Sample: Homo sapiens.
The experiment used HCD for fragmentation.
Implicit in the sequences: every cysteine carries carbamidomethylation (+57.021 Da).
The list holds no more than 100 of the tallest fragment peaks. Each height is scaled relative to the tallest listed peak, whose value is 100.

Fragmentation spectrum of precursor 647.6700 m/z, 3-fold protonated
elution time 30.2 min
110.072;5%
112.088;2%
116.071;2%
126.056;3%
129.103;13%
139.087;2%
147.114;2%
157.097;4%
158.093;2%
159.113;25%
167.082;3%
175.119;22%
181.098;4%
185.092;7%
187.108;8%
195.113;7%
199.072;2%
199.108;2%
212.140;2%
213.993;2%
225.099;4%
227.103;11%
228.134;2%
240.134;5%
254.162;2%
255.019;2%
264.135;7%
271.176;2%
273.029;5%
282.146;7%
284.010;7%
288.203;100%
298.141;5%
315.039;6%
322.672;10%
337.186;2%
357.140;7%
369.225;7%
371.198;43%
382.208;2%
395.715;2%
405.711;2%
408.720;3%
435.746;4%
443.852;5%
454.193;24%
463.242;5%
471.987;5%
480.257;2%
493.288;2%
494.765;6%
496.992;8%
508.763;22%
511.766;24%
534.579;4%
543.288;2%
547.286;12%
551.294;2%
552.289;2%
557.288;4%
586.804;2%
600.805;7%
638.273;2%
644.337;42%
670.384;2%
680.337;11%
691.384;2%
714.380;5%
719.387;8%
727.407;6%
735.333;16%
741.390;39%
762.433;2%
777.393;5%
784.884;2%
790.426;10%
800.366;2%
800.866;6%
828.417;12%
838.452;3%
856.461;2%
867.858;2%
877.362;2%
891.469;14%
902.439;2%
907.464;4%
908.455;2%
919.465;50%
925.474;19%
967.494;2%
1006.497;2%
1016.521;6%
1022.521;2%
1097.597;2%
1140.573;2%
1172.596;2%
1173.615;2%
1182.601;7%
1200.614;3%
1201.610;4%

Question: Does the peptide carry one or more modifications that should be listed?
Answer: Yes. Present: cyclisation to pyroglutamate on the N-terminus.

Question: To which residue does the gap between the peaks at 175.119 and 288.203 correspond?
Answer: gap=113.084; residue=leucine or isoleucine (L/I); residue mass=113.084

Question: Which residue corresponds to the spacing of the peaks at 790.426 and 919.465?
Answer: The residue matching the gap of 129.039 is glutamate (E), residue mass 129.043.

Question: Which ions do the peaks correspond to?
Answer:
- y1 +R, 175.119
- y2 +L, 288.203
- y5 +SGD, 547.286
- y6 +P, 644.337
- y6^2, 322.672
- y7 +P, 741.390
- y7^2, 371.198
- y8 +S, 828.417
- y9 +P, 925.474
- y9^2, 463.242
- y10 +P, 1022.521
- y10^2, 511.766
- b2 +(-17.03)-QK, 240.134
- b3 +P, 337.186
- b4 +R, 493.288
- b6 +PE, 719.387
- b7 +A, 790.426
- b7^2, 395.715
- b8 +E, 919.465
- b9 +P, 1016.521
- b9^2, 508.763
- b10^2 +P, 557.288
- b11 +S, 1200.614
- b11^2, 600.805
- y1-NH3, 158.093
- y2-NH3, 271.176
- y8-H2O^2, 405.711
- y9-H2O, 907.464
- y9-NH3, 908.455
- b8-NH3, 902.439
- b11-H2O, 1182.601
- a2, 212.140
- a8, 891.469
- internal-PS-CO, 157.097
- internal-PS-H2O, 167.082
- internal-PS, 185.092
- internal-PP, 195.113
- internal-PE-CO, 199.108
- internal-PE, 227.103
- internal-PR, 254.162
- internal-PPS-H2O, 264.135
- internal-PPS, 282.146
- internal-PEA, 298.141
- internal-PSGD, 357.140
- internal-PPSGD, 454.193
- internal-PRPE, 480.257
- internal-PRPEA, 551.294
- internal-PRPEAE, 680.337
- R-NH3 immonium, 112.088

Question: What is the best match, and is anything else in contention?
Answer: (-17.03)-QKPRPEAEPPSPPSGDLR
ID confidence: 99%

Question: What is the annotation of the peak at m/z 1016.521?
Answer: m/z 1016.521 is assigned as b9, that is, the first 9 residues (QKPRPEAEP), charge 1+.

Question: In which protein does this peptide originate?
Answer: TBC1 domain family member 22A (TBC1D22A, Q8WUA7), residues 122 to 139.

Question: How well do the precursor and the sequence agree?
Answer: The theoretical m/z is 647.6657, which gives an error of +6.7 ppm.